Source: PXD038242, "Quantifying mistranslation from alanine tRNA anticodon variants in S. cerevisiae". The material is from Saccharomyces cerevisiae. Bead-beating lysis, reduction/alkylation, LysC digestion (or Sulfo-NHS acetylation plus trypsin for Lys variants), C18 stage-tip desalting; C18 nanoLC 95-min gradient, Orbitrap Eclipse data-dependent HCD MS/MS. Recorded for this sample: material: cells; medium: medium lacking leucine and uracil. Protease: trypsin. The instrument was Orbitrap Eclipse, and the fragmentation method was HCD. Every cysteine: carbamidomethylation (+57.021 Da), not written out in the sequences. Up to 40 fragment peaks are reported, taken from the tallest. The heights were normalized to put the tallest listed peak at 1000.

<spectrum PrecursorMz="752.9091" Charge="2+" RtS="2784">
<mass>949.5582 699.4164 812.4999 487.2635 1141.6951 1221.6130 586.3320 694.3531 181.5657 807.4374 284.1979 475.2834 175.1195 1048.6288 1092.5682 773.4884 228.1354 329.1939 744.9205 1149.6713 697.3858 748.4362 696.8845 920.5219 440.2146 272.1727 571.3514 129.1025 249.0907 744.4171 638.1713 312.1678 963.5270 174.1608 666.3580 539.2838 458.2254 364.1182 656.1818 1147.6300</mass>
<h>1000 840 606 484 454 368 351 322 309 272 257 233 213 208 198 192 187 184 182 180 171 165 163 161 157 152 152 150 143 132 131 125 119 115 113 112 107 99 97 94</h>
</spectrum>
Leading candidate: M[+15.9949]TDPTK[+42.0106]TK[+42.0106]LTLR
ID confidence: 35%
Precursor neutral mass: 1503.804 Da
Peak annotations: 175.1195 (y_1) | 249.0907 (b_2) | 364.1182 (b_3) | 571.3514 (y_9(2+)) | 773.4884 (y_6) | 1141.6951 (y_9)